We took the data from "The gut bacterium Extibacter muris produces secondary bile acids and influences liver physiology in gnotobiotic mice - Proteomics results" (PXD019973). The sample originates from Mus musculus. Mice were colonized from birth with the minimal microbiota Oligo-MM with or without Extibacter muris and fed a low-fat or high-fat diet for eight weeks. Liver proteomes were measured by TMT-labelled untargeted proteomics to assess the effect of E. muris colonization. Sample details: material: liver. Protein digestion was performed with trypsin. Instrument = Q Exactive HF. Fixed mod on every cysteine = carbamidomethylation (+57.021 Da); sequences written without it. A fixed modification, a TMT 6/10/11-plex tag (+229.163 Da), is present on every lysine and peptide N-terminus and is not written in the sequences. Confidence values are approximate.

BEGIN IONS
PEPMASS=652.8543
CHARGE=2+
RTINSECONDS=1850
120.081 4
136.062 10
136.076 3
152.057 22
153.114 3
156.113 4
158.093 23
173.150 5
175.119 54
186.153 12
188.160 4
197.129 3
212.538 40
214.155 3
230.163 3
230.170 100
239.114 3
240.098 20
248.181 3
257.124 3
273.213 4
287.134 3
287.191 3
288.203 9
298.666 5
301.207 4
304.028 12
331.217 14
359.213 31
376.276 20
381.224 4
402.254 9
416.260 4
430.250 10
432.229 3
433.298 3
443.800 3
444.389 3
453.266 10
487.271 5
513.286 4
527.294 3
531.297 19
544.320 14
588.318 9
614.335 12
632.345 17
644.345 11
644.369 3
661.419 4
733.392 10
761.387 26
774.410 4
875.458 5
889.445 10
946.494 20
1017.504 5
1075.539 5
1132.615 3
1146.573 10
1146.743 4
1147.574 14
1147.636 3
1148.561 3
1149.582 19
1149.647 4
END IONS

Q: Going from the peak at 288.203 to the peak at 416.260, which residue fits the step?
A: Spacing 128.057 -> glutamine (Q), residue mass 128.059.

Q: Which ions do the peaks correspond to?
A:
y1-NH3	158.093
y1	175.119
cleaved tag	230.170
QQ internal	257.124
y2	288.203
a1	331.217
b1	359.213
a2	402.254
y3	416.260
b2	430.250
b3-H2O	513.286
y4-NH3	527.294
b3	531.297
y4	544.320
b4-H2O	614.335
b4	632.345
p-NH3++	644.345
a5	733.392
b5	761.387
y6	774.410
y7	875.458
b6	889.445
y8	946.494
b7	1017.504

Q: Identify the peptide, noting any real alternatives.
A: {"EATTEQQLR": 0.99}

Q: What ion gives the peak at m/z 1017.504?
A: The ion at m/z 1017.504 is b7, corresponding to the first 7 residues (EATTEQQ), charge 1+.

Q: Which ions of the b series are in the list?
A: b1, b2, b3, b4, b5, b6 and b7.

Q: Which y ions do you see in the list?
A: y1, y2, y3, y4, y6, y7 and y8.

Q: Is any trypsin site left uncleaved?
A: The peptide contains none.